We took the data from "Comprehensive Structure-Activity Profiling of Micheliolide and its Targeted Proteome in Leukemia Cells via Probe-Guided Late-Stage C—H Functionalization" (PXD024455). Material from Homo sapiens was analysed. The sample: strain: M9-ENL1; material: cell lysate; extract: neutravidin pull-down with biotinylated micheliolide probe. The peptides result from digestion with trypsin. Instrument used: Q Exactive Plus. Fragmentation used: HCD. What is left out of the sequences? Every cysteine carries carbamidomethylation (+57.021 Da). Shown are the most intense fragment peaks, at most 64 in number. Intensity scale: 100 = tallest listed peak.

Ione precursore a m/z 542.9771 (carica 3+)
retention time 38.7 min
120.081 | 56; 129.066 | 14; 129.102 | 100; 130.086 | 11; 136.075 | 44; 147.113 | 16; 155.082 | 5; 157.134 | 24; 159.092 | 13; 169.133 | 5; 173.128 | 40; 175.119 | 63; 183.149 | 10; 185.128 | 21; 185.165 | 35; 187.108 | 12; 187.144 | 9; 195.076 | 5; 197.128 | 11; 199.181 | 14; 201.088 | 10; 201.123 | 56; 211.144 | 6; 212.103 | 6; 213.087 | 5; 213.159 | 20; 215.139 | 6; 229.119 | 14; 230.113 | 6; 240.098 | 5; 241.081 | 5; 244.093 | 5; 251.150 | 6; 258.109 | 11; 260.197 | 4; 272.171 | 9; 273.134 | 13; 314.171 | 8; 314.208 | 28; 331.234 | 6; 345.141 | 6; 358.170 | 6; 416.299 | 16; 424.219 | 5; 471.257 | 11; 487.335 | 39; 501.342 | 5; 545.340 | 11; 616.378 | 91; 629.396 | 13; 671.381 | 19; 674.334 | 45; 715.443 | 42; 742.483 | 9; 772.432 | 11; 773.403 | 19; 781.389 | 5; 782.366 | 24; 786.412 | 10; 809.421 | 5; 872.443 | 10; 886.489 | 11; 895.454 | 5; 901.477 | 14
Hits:
* QEALKNDLVEALKR	0.90
Formula: C70H123N21O23; Calculated monoisotopic mass: 1625.9101 Da; Precursor mass error: -0.4 ppm; Matched intensity: 29%; Bond coverage: 6 of 13; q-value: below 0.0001; Taxon: Homo sapiens; Residues the ladder does not order: Q1-E2, A3-L8, L12-K13
What each peak is:
175.119	y1
230.113	a2
240.098	b2-18
241.081	b2-17
258.109	b2
314.171	internal EAL
358.170	internal KND
416.299	y3
424.219	b4-18
471.257	internal LKND
487.335	y4
616.378	y5
715.443	y6
781.389	b7-18
782.366	b7-17
895.454	b8-17